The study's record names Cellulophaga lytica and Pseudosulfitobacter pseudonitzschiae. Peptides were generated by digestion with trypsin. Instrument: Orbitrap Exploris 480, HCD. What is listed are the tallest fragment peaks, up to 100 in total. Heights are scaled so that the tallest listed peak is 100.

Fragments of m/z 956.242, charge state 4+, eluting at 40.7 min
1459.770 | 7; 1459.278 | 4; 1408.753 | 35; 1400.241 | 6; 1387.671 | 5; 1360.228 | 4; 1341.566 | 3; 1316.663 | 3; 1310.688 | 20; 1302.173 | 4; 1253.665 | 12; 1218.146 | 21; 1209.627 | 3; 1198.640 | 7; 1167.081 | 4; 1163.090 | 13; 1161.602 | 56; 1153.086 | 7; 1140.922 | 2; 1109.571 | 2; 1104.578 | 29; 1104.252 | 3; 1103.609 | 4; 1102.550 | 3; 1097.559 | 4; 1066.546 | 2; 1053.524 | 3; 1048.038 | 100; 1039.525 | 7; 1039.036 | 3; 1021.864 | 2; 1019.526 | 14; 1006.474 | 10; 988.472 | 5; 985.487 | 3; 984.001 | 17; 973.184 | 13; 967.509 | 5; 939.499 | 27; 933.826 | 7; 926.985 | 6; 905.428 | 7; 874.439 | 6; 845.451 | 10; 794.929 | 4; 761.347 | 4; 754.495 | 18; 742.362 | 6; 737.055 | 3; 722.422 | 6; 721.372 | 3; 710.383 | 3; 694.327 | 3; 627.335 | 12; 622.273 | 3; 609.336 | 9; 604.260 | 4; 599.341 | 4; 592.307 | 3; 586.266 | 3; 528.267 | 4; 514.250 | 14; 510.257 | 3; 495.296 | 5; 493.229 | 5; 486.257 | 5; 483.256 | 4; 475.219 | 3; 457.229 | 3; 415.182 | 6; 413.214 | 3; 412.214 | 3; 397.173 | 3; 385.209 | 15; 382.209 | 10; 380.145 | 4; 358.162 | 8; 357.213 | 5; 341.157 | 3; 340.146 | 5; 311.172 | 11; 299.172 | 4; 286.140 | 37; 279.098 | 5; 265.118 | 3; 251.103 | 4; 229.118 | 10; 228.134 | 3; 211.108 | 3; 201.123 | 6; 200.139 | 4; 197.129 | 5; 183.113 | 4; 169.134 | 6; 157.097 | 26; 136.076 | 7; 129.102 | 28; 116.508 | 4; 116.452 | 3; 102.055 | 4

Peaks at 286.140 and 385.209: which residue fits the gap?
Difference 99.069, in line with valine (V) (residue mass 99.068).

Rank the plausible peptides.
GVEVELDYTPVNALNIGANYTFTEREGDAGIRLPK
Probability correct: 99%
Runners-up: n/a

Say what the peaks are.
imm. E (102.055), a2 (129.102), imm. Y (136.076), b2 (157.097), int(PV-CO) (169.134), int(PV) (197.129), int(LN-CO) (200.139), int(VE-CO) (201.123), int(VE-H2O) (211.108), int(LN) (228.134), int(VE) (229.118), int(DY-CO) (251.103), int(YT) (265.118), int(DY) (279.098), b3 (286.140), int(NAL) (299.172), int(PVN) (311.172), a4 (357.213), int(EVE) (358.162), int(DYT) (380.145), int(PVNA) (382.209), b4 (385.209), int(NALN) (413.214), int(VEVE) (457.229), a5 (486.257), int(LDYT) (493.229), int(PVNAL) (495.296), b5 (514.250), a6 (599.341), b6-H2O (609.336), b6 (627.335), b7 (742.362), y7 (754.495), y14²⁺ (794.929), y15²⁺ (845.451), b8 (905.428), y16²⁺ (926.985), y26³⁺ (939.499), y27³⁺ (973.184), y17²⁺ (984.001), b9-H2O (988.472), b9 (1006.474), y18²⁺ (1019.526), y19-H2O²⁺ (1039.036), y19-NH3²⁺ (1039.525), y19²⁺ (1048.038), y20²⁺ (1104.578), y21-NH3²⁺ (1153.086), y21²⁺ (1161.602), y22-NH3²⁺ (1209.627), y22²⁺ (1218.146), y23²⁺ (1253.665), y24-NH3²⁺ (1302.173), y24²⁺ (1310.688), b12 (1316.663), y25²⁺ (1360.228), b13 (1387.671), y26-NH3²⁺ (1400.241), y26²⁺ (1408.753), y27²⁺ (1459.278), y27²⁺+i (1459.770)

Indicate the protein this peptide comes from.
TonB-dependent receptor plug (Celly_0153, F0RGG3, Cellulophaga lytica), residues 491 to 525.

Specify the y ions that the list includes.
y7, y14, y15, y16, y17, y18, y19, y20, y21, y22, y23, y24, y25, y26 and y27.